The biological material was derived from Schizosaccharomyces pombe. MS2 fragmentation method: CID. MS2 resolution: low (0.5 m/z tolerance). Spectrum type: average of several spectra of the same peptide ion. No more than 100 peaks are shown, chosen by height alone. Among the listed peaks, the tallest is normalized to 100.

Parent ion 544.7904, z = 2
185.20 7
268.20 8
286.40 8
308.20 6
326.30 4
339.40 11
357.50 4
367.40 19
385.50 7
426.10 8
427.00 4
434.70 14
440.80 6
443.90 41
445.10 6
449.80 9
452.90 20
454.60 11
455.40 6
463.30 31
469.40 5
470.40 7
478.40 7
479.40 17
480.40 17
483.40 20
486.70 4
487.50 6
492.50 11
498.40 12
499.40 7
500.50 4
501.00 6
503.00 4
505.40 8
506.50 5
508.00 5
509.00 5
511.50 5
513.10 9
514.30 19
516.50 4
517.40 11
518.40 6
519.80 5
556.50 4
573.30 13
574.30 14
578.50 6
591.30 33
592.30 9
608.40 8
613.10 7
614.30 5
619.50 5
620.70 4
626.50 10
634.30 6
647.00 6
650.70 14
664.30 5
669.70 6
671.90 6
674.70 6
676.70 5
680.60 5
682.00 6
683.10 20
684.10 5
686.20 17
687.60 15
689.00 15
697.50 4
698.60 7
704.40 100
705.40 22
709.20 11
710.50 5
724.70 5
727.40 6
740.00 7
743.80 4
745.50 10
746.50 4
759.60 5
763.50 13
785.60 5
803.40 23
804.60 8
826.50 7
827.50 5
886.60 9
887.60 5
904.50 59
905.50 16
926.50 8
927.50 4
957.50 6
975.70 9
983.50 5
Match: IATVLQHYGS - 99%
Mods: none; Molecular formula: C49H77N13O15; Calculated mass: 1087.5662 Da; Explained intensity: 48%; Stretches of unproven order: I1-A2
Peak labels: {"185.20": "b2", "268.20": "b3-H2O", "308.20": "y3-H2O", "326.30": "y3", "443.90": "y8-H2O^2", "452.90": "y8^2", "463.30": "y4", "470.40": "a5", "492.50": "b9^2", "498.40": "b5", "573.30": "y5-H2O", "574.30": "y5-NH3", "591.30": "y5", "592.30": "y5 iso1", "608.40": "b6-H2O", "626.50": "b6", "704.40": "y6", "705.40": "y6 iso1", "745.50": "b7-H2O", "763.50": "b7", "803.40": "y7", "804.60": "y7 iso1", "904.50": "y8", "905.50": "y8 iso1", "926.50": "b8", "927.50": "b8 iso1", "957.50": "y9-H2O", "983.50": "b9"}